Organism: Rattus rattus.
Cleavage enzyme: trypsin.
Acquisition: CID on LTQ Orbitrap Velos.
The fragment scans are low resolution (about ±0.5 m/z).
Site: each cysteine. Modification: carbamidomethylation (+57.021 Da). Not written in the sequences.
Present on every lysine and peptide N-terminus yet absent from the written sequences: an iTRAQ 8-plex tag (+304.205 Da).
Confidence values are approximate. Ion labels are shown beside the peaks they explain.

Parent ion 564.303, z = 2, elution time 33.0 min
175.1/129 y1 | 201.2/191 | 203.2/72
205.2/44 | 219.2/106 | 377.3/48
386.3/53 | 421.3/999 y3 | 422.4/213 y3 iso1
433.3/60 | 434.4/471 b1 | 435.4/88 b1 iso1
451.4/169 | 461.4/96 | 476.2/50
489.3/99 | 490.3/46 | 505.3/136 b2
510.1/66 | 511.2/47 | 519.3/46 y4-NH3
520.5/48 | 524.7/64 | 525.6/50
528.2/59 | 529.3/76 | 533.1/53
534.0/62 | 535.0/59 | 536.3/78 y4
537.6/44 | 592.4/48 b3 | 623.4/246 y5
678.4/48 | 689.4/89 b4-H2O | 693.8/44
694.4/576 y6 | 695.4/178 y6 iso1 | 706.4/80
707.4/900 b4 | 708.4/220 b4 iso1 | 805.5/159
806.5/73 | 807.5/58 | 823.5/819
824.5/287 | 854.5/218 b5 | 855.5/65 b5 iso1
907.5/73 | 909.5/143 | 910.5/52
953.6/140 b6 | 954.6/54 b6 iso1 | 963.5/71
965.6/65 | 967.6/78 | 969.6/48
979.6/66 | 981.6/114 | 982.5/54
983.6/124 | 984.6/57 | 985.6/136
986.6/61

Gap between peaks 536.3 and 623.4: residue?
The gap amounts to 87.1; the matching residue is serine (S) at residue mass 87.0.

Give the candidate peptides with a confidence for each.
{"EASDFVR": 0.99}